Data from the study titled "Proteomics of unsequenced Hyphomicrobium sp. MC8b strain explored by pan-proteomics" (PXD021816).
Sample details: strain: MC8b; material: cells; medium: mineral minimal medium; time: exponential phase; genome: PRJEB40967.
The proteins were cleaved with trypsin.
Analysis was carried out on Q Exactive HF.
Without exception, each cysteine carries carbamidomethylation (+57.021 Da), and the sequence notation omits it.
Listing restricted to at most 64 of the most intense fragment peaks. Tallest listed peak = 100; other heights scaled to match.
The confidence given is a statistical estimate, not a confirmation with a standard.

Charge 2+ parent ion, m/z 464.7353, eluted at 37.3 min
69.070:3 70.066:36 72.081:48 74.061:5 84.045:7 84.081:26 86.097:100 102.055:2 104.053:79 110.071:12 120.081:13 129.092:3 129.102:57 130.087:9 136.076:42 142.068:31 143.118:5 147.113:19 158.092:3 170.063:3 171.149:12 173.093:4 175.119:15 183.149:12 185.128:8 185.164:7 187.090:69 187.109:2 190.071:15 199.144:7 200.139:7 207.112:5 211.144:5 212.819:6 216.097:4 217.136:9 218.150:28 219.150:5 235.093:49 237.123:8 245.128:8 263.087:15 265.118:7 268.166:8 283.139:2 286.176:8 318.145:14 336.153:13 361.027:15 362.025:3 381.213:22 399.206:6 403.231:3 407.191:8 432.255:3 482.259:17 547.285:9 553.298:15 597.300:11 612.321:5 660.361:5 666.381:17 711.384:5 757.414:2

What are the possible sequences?
MMIATYAK
Match probability: 99%

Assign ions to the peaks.
147.11 y1, 218.15 y2, 381.21 y3, 482.26 y4, 553.30 y5, 666.38 y6, 263.09 b2, 129.10 y1-H2O, 130.09 y1-NH3, 200.14 y2-H2O, 235.09 a2, 173.09 internal AT, 185.13 internal IA, 237.12 internal TY-CO, 265.12 internal TY, 268.17 internal IAT-H2O, 286.18 internal IAT, 318.15 internal ATY-H2O, 336.15 internal ATY, 407.19 internal ATYA, 74.06 T immonium, 84.08 K-NH3 immonium, 86.10 L/I immonium, 104.05 M immonium, 136.08 Y immonium

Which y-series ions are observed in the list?
y1, y2, y3, y4, y5 and y6.

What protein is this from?
Phospholipid transport system substrate-binding protein (SAMN04488557_2535, A0A1I7NKP6, Hyphomicrobium facile), residues 106 to 113; number of other genes with the same peptide: 1.

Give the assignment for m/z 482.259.
Assignment for m/z 482.259: y4, i.e. the last 4 residues (TYAK), charge 1+.

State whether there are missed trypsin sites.
None.